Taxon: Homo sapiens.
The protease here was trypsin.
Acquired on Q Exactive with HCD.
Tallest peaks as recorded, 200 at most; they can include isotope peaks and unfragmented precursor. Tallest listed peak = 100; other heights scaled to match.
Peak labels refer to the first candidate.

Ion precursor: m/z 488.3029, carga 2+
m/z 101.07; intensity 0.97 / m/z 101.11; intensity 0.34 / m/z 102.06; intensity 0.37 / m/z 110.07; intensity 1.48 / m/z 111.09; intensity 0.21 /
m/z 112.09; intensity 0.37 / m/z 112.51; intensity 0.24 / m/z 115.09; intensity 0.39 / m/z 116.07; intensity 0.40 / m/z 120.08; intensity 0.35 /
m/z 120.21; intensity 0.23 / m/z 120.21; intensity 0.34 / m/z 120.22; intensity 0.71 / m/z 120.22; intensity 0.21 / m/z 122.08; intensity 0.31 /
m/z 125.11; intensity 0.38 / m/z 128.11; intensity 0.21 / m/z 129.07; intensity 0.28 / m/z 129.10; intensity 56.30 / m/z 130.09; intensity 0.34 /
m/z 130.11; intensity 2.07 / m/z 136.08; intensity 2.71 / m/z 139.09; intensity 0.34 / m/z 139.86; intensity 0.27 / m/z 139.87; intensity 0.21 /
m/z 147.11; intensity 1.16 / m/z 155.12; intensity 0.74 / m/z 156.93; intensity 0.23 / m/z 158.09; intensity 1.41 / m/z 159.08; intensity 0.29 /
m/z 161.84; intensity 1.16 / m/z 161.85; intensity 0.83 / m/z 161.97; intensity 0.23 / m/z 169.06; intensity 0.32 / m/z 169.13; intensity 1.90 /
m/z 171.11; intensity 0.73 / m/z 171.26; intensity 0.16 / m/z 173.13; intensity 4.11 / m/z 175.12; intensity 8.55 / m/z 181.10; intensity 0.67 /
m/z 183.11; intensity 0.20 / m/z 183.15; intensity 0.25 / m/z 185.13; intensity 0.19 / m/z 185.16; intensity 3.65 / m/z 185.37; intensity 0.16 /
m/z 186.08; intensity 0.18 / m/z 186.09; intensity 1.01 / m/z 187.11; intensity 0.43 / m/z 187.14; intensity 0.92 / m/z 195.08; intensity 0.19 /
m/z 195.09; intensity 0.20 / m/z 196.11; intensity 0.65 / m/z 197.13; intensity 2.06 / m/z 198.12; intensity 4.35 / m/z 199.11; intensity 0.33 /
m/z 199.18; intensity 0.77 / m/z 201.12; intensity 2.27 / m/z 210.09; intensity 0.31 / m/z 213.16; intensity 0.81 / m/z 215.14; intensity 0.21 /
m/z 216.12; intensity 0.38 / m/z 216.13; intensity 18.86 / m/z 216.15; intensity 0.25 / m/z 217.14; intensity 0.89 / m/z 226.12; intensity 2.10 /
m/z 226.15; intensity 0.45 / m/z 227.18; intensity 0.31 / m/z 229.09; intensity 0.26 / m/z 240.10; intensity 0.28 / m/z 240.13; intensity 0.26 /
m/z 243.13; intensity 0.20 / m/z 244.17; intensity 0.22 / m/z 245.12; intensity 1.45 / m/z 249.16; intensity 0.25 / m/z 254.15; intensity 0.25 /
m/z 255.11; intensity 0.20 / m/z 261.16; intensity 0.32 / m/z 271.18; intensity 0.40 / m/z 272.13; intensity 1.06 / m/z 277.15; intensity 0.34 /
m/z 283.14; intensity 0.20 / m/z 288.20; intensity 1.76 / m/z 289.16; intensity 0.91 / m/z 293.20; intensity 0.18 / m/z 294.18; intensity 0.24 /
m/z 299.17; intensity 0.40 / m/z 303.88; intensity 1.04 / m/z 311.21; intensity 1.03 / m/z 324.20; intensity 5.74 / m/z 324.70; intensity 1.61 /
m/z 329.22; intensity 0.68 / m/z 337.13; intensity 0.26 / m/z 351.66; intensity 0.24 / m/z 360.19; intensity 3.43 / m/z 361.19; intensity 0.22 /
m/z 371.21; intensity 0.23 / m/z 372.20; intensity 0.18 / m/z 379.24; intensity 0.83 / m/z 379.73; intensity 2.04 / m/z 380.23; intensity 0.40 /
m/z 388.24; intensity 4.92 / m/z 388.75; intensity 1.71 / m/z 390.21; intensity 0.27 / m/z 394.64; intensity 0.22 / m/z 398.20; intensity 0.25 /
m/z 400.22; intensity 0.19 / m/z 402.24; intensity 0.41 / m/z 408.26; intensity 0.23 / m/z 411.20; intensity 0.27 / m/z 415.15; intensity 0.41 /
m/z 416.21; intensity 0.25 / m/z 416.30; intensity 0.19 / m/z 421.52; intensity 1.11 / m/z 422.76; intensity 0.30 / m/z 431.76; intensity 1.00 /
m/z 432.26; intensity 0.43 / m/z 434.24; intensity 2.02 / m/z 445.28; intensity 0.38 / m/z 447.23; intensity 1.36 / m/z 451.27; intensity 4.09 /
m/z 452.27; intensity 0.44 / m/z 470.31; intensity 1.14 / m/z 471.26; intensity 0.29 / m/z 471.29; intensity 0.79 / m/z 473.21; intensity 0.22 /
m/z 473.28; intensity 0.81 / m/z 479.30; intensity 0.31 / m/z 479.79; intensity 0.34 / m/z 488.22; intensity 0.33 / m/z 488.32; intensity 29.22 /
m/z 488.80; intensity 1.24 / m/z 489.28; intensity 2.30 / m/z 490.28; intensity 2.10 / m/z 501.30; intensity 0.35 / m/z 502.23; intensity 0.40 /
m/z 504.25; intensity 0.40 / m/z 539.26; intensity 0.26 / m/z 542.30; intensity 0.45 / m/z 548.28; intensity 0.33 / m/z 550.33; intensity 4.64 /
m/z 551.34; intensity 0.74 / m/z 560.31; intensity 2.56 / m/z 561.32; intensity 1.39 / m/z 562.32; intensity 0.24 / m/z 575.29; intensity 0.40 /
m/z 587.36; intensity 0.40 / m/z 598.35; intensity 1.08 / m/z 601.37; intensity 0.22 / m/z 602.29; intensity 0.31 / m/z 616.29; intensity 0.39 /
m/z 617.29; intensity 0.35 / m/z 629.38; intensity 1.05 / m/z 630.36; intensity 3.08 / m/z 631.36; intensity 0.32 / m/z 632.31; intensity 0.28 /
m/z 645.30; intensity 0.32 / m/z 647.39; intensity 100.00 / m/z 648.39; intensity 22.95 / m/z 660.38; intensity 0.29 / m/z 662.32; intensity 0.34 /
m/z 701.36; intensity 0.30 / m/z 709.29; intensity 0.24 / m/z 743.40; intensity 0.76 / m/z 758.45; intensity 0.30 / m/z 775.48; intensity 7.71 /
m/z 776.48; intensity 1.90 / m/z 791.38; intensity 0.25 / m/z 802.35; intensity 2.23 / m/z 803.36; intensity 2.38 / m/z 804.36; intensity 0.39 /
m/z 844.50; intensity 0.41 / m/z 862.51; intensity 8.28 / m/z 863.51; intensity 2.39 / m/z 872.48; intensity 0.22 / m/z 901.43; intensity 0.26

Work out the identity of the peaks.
[(175.12, "y1 +R"), (288.20, "y2 +L"), (451.27, "y3 +Y"), (550.33, "y4 +V"), (647.39, "y5 +P"), (324.20, "y5²⁺"), (775.48, "y6 +K"), (388.24, "y6²⁺"), (862.51, "y7 +S"), (431.76, "y7²⁺"), (201.12, "b2 +LS"), (329.22, "b3 +K"), (158.09, "y1-NH3"), (271.18, "y2-NH3"), (434.24, "y3-NH3"), (630.36, "y5-NH3"), (758.45, "y6-NH3"), (379.73, "y6-NH3²⁺"), (844.50, "y7-H2O"), (422.76, "y7-H2O²⁺"), (183.11, "b2-H2O"), (311.21, "b3-H2O"), (408.26, "b4-H2O"), (173.13, "a2"), (479.30, "precursor-H2O²⁺"), (479.79, "precursor-NH3²⁺"), (169.13, "int. PV-CO"), (197.13, "int. PV"), (198.12, "int. SK-H2O"), (216.13, "int. SK"), (226.15, "int. KP"), (249.16, "int. YL-CO"), (277.15, "int. YL"), (360.19, "int. PVY"), (473.28, "int. PVYL"), (101.11, "imm(K)"), (112.09, "imm(R-NH3)"), (136.08, "imm(Y)"), (217.14, "int. SK M+1"), (324.70, "y5²⁺ M+1"), (361.19, "int. PVY M+1"), (380.23, "y6-NH3²⁺ M+1"), (388.75, "y6²⁺ M+1"), (432.26, "y7²⁺ M+1"), (452.27, "y3 M+1"), (551.34, "y4 M+1"), (631.36, "y5-NH3 M+1"), (648.39, "y5 M+1"), (776.48, "y6 M+1"), (863.51, "y7 M+1")]

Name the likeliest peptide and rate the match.
LSKPVYLR (0.99)

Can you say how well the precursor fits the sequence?
Computed m/z 488.3029, giving -0.1 ppm error.

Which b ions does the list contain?
b2 and b3.

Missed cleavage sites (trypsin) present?
The peptide contains none.